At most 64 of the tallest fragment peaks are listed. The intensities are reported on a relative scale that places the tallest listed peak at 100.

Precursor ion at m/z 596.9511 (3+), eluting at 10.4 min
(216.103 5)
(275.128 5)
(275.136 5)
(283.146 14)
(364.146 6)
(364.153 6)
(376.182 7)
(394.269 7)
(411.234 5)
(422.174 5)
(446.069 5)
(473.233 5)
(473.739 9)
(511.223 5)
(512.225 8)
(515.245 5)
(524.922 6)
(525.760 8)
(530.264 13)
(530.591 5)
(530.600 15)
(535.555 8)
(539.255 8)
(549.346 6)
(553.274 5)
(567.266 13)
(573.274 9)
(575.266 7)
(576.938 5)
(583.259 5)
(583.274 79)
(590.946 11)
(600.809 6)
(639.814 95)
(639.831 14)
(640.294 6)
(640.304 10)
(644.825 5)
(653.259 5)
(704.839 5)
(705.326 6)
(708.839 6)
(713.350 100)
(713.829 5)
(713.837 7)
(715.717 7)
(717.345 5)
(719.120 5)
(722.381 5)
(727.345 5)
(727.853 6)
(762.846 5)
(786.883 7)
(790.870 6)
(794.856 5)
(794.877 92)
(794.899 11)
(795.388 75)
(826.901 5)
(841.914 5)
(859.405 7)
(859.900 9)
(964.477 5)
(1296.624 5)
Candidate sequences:
* AEYFLDSQNGDKKHH (strong, 90%)
Chemical formula: C78H113N23O26
Calculated monoisotopic mass: 1787.8227 Da
Error: +4.9 ppm
Cleavages seen: 6 of 14
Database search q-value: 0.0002
Source protein: NADH dehydrogenase [ubiquinone] 1 beta subcomplex subunit 3 (Ndufb3, Q9CQZ6)
Residues: 90-104
Precursor neutral mass: 1787.831 Da
Stretches of unproven order: S7-H15
Peaks accounted for:
* 275.128 = y2-H2O
* 364.153 = b3
* 473.233 = y8-H2O(2+)
* 511.223 = b4
* 525.760 = y9(2+)
* 539.255 = YFLD internal
* 573.274 = y14(3+)
* 583.274 = y10(2+)
* 590.946 = precursor-H2O(3+)
* 639.814 = y11(2+)
* 704.839 = y12-NH3(2+)
* 713.350 = y12(2+)
* 794.877 = y13(2+)
* 859.405 = y14(2+)
* 859.900 = y14(2+) isotope

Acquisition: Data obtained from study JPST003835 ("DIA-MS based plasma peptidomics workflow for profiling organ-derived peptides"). Species of origin: Mus musculus. The sample: material: liver; extract: endogenous peptide extract. Take into account that no protease digestion was applied to these peptides. What were the spectra measured on? timsTOF HT.